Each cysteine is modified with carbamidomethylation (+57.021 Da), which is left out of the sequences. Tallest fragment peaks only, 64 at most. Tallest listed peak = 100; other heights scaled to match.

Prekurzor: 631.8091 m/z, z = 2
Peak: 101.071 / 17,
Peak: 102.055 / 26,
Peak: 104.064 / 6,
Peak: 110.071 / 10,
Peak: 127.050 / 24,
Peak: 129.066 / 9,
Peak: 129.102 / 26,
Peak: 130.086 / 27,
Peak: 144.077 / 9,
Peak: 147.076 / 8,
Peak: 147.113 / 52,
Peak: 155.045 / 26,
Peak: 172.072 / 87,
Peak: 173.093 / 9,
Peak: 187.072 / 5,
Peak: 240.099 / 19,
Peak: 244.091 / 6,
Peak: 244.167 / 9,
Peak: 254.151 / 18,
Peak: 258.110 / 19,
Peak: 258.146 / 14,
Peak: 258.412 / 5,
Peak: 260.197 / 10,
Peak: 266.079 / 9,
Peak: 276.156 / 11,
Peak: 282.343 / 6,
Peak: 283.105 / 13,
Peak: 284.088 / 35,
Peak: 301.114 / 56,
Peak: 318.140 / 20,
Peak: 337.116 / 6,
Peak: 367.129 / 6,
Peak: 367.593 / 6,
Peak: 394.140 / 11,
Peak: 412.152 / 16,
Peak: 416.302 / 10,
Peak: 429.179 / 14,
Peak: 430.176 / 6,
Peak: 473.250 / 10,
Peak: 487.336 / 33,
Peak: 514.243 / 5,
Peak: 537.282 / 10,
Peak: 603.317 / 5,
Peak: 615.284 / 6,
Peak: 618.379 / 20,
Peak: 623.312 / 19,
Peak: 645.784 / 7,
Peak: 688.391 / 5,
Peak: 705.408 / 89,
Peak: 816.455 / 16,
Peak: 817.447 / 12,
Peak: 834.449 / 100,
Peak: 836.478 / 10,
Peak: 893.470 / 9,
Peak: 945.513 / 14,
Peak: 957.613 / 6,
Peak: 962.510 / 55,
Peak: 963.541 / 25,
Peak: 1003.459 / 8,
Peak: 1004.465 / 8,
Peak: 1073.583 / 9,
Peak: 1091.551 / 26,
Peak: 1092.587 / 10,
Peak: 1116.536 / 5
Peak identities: 834.449: y7+ | 705.408: y6+ | 172.072: b2+ | 301.114: b3+ | 962.510: y8+ | 147.113: y1+ | 284.088: b3-NH3+ | 487.336: y4+ | 130.086: y1-NH3+ | 155.045: b2-NH3+ | 102.055: imm E | 129.102: y1-H2O+ | 1091.551: y9+ | 618.379: y5+ | 258.110: internal-EQ | 240.099: internal-EQ-H2O | 101.071: imm Q | 283.105: b3-H2O+ | 260.197: y2+ | 473.250: y8-NH3++ | 416.302: y3+ | 144.077: a2+ | 244.091: internal-NE
ID: GNEQESMARLK
Reliability: high
Modified residues: none; Chemical formula: C50H87N17O19S; Calculated mass: 1261.6085 Da; Precursor mass error: -3.8 ppm; Share of listed intensity explained: 65%; Protein: Signal recognition particle subunit SRP54 (SRP54, P61011); Precursor neutral mass: 1261.604 Da; Order taken from the database: G1-N2

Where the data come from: The origin of the sample is Homo sapiens. Digestion enzyme: trypsin. For these spectra the fragmentation method was HCD.